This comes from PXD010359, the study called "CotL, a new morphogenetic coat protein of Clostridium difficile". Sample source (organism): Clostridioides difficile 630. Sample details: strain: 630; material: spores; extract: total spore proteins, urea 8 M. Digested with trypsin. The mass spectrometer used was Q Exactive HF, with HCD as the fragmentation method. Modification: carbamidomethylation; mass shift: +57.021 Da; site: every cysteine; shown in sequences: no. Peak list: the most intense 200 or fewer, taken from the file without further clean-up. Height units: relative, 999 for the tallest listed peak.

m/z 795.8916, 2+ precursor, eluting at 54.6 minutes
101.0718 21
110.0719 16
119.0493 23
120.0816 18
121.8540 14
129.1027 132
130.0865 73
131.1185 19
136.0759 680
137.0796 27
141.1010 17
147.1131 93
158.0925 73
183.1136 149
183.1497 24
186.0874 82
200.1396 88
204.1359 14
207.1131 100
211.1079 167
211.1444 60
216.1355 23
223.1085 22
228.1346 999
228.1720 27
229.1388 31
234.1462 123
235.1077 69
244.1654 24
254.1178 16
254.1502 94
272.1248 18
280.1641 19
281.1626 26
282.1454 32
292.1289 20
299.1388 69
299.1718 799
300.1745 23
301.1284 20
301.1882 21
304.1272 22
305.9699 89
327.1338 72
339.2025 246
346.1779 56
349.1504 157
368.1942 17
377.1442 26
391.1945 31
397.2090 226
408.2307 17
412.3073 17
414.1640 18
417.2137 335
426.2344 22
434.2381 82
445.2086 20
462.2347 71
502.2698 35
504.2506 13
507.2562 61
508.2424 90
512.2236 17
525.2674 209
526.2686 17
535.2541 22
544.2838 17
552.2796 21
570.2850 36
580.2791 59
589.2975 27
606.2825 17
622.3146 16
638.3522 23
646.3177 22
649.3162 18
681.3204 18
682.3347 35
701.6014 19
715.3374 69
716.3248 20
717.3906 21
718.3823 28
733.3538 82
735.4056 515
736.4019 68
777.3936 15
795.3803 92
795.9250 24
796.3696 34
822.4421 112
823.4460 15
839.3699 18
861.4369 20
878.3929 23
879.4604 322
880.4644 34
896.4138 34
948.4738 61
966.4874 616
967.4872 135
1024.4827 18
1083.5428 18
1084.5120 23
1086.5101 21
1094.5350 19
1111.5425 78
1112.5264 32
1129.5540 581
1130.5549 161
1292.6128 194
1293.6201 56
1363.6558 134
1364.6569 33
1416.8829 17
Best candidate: LNAYYSGSPLQYSK [0.99]
Chemical formula: C73H107N17O23
Calculated monoisotopic mass: 1589.7726 Da
Explained intensity: 80%
Bonds covered: 12 of 13
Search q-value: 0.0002
From protein: Nuclease SbcCD subunit D (sbcD, Q18AP4)
Species: Clostridioides difficile
Precursor neutral mass: 1589.769 Da
Residues whose order the peaks leave open: L1-N2
What each peak is: 147.1131 y1; 234.1462 y2; 397.2090 y3; 525.2674 y4; 638.3522 y5; 735.4056 y6; 822.4421 y7; 879.4604 y8; 966.4874 y9; 1129.5540 y10; 1292.6128 y11; 1363.6558 y12; 682.3347 y12(2+); 228.1346 b2; 299.1718 b3; 462.2347 b4; 129.1027 y1-H2O; 130.0865 y1-NH3; 216.1355 y2-H2O; 507.2562 y4-H2O; 508.2424 y4-NH3; 717.3906 y6-H2O; 718.3823 y6-NH3; 948.4738 y9-H2O; 1111.5425 y10-H2O; 1112.5264 y10-NH3; 211.1079 b2-NH3; 281.1626 b3-H2O; 282.1454 b3-NH3; 445.2086 b4-NH3; 200.1396 a2; 434.2381 a4; 158.0925 int(NA-CO); 183.1497 int(PL-CO); 186.0874 int(NA); 207.1131 int(AY-CO); 211.1444 int(PL); 235.1077 int(AY); 292.1289 int(QY); 299.1388 int(YY-CO); 327.1338 int(YY); 339.2025 int(PLQ); 349.1504 int(NAY); 414.1640 int(YYS); 426.2344 int(SPLQ); 502.2698 int(PLQY); 589.2975 int(PLQYS); 101.0718 imm. Q; 136.0759 imm. Y; 137.0796 imm. Y iso1; 229.1388 b2 iso1; 300.1745 b3 iso1; 526.2686 y4 iso1; 823.4460 y7 iso1; 880.4644 y8 iso1; 967.4872 y9 iso1; 1130.5549 y10 iso1; 1293.6201 y11 iso1; 1364.6569 y12 iso1